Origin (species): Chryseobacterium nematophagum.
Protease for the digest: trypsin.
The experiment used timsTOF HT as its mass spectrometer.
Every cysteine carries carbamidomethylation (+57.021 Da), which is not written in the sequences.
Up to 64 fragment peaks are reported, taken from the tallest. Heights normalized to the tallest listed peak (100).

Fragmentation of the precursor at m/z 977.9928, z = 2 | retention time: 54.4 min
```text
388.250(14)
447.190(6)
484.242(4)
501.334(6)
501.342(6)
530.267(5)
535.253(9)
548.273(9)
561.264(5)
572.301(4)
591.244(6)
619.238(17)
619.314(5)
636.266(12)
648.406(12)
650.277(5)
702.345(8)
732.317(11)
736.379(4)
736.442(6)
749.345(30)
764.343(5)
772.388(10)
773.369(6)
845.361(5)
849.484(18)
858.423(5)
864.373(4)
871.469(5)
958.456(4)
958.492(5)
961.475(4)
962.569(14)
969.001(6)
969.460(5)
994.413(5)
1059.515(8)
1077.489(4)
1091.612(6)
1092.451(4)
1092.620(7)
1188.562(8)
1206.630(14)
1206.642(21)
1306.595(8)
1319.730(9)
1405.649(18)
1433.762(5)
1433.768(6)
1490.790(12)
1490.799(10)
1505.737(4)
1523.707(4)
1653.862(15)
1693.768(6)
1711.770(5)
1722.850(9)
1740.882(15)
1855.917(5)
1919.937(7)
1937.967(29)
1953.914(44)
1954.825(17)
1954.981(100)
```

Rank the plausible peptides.
* VDSYGNIDELNSFIGIAK (confidence 99%)

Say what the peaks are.
388.250 y4, 447.190 b4-H2O, 501.342 y5, 619.238 b6-NH3, 636.266 b6, 648.406 y6, 732.317 b7-NH3, 749.345 b7, 849.484 y8, 864.373 b8, 962.569 y9, 969.001 parent-H2O²⁺, 1091.612 y10, 1092.620 y10+i, 1206.642 y11, 1319.730 y12, 1433.762 y13, 1490.790 y14, 1653.862 y15, 1722.850 y16-H2O, 1740.882 y16, 1855.917 y17, 1954.981 parent